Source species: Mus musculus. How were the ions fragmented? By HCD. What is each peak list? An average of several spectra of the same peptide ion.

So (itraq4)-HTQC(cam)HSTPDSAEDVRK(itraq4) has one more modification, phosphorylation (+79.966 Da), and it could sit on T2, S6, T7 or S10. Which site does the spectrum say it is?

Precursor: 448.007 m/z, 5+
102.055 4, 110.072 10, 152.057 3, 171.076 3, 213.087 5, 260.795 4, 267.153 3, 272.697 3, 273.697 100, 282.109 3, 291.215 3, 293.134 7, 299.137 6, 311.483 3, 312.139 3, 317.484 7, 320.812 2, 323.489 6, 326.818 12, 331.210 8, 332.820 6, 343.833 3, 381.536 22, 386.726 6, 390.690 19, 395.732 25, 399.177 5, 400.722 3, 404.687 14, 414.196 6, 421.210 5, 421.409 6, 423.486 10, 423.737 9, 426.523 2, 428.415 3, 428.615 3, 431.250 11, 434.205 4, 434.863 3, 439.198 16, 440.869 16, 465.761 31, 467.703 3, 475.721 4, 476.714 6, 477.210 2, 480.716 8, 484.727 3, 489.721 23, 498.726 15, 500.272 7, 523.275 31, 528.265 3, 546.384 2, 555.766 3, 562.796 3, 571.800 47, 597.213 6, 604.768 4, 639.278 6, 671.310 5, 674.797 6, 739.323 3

The modified residue is S10: (itraq4)-HTQC(cam)HSTPDS(ph)AEDVRK(itraq4). Fits S10, not T7: b7^3 at 332.820, y9^3 at 414.196 and b7^2 at 498.726. b6^3 at 299.137, y9^3 at 414.196 and b7^2 at 498.726 can be matched with the modification on S10, but not with it on S6. Looking at b5^2 at 404.687, y9^3 at 414.196 and b7^2 at 498.726, the match is with S10, not with T2.

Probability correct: 90%
Fragment assignments:
  102.055 E immonium
  110.072 H immonium
  213.087 int. PD
  273.697 y3^2
  291.215 y1
  299.137 b6^3
  331.210 y4^2
  332.820 b7^3
  386.726 y5-18^2
  395.732 y5^2
  404.687 b5^2
  414.196 y9^3
  428.415 p-98^5
  428.615 p-98^5+i
  431.250 y6^2
  439.198 b6-18^2
  465.761 y7-98^2
  489.721 b7-18^2
  498.726 b7^2
  523.275 y8-98^2
  546.384 y3
  571.800 y9-98^2
  604.768 b9^2
  639.278 b10-98^2
  671.310 b4
  674.797 b11-98^2
  739.323 b12-98^2